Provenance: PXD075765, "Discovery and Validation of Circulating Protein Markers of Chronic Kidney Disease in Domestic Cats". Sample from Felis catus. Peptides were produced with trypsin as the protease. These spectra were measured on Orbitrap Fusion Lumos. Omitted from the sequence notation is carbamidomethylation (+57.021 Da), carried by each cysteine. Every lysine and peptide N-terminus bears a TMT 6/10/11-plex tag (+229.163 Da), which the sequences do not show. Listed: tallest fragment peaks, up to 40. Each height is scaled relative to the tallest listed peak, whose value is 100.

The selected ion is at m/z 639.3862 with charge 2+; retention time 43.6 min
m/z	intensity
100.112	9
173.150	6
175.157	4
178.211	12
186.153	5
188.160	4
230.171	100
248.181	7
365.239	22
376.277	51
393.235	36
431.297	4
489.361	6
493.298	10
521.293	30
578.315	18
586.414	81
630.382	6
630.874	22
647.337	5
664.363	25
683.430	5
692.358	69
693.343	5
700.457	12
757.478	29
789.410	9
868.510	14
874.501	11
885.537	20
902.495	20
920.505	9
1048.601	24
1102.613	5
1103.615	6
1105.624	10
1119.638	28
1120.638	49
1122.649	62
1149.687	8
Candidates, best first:
1. YQGNPLK: almost certain
Formula: C53[13C]8H98N12[15N]2O15 | Mass error: +2.6 ppm | Backbone bonds with an ion: 6 of 6 | Protein: Attractin (ATRN, A0ABI7Y719) | Protein's organism: Felis catus | Measured neutral mass: 1276.758 Da | Residues the ladder does not order: none
Matched peaks:
cleaved tag: 230.171
a1: 365.239
y1: 376.277
b1: 393.235
y2: 489.361
a2: 493.298
b2: 521.293
b3: 578.315
y3: 586.414
p-18^2: 630.382
p-17^2: 630.874
a4: 664.363
y4-17: 683.430
b4: 692.358
y4: 700.457
y5: 757.478
b5: 789.410
y6-17: 868.510
a6: 874.501
y6: 885.537
b6: 902.495